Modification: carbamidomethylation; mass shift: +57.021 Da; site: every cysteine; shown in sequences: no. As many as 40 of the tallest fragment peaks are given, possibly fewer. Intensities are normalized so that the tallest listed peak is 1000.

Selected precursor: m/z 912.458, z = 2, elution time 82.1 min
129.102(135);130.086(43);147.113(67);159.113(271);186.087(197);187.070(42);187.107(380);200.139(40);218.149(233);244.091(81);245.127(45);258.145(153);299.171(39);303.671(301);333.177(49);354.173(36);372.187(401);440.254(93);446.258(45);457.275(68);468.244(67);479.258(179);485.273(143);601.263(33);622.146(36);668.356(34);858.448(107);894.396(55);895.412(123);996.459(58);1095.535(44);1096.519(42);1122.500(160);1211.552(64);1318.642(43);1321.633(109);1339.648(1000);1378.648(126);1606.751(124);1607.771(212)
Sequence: SVANIPFVTPSQDLDAK with a sodium ion in place of a proton (+21.982 Da) (unlocalised) (90%)
Protein: Phosphoserine aminotransferase (serC, Q8DSV3)
Organism: Streptococcus mutans
Neutral mass: 1822.901 Da
Peaks accounted for:
129.102 → y1-H2O
130.086 → y1-NH3
147.113 → y1
159.113 → a2
186.087 → int AN
187.070 → int DA
187.107 → b2
200.139 → y2-H2O
218.149 → y2
245.127 → int PF
258.145 → b3
299.171 → int ANI
333.177 → y3
354.173 → b4-H2O
372.187 → b4
446.258 → y4
457.275 → a5
468.244 → b5-NH3
485.273 → b5
895.412 → y8
996.459 → y9
1095.535 → y10
1321.633 → y12-H2O
1339.648 → y12
1378.648 → b13
1606.751 → b15

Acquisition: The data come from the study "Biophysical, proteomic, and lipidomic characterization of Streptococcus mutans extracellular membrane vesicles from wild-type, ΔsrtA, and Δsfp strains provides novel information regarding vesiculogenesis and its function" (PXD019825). organism=Streptococcus mutans serotype C. Recorded for this sample: material: cytoplasmic membrane; medium: Terleckyj defined medium; genotype: wild type. Proteins were cut into peptides with trypsin. What were the spectra measured on? Q Exactive HF.